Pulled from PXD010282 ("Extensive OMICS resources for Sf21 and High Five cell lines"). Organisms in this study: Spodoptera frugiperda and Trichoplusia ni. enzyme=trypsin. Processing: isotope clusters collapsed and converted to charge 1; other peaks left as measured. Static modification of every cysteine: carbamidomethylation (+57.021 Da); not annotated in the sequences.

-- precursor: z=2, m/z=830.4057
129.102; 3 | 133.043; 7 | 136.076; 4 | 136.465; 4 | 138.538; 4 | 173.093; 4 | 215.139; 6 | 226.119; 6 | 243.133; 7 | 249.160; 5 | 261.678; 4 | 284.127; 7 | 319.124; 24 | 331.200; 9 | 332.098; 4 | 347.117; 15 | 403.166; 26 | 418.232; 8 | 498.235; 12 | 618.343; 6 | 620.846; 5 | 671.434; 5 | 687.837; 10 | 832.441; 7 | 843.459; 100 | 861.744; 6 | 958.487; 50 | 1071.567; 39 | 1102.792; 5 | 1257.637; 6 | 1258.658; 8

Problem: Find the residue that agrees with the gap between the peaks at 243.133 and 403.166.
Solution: That is a gap of 160.033, so it matches cysteine (C) with carbamidomethylation (residue mass 160.031).

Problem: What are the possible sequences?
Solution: LECWIDPQSLSPSK (99%)

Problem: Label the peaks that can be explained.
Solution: {"y3": 331.200, "y4": 418.232, "y6": 618.343, "y8": 843.459, "y9": 958.487, "y10": 1071.567, "y11": 1257.637, "b2": 243.133, "b3": 403.166, "y1-H2O": 129.102, "a2": 215.139, "int PQ": 226.119, "int CW-CO": 319.124, "int CW": 347.117, "immonium C(cam)": 133.043}